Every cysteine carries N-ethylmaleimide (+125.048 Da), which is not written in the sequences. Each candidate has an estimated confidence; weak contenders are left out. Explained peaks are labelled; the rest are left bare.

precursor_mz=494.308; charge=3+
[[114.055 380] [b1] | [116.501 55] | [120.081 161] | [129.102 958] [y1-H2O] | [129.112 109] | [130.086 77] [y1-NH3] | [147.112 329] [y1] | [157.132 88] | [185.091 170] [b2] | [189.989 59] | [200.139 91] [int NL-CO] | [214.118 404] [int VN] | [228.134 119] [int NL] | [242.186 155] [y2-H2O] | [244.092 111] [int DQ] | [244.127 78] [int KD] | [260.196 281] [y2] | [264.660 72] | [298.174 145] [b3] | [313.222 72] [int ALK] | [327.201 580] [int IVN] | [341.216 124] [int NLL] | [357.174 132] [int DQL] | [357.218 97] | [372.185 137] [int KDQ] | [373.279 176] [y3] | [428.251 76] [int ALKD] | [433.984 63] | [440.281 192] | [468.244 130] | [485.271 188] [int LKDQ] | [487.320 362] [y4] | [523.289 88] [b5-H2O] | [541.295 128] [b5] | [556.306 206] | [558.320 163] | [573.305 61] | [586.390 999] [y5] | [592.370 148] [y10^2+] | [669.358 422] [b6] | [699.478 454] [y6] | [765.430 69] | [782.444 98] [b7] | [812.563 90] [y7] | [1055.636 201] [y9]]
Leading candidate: [Acetyl]-AALKDQLIVNLLK
Conf.: near certain
Elemental formula: C68H121N17O19
Calculated monoisotopic mass: 1479.9025 Da
Intensity explained: 84%
Measured neutral mass: 1479.902 Da
Residues the ladder does not order: none

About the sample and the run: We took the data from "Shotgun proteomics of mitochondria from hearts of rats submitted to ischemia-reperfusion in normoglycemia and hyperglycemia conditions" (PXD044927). The material is from Rattus norvegicus. Conditions of this sample: material: cardiac mitochondria; treatment: ex vivo ischemia-reperfusion; medium: hyperglycemic Krebs-Henseleit buffer. Proteins were digested with trypsin. The measurements were made on Q Exactive HF.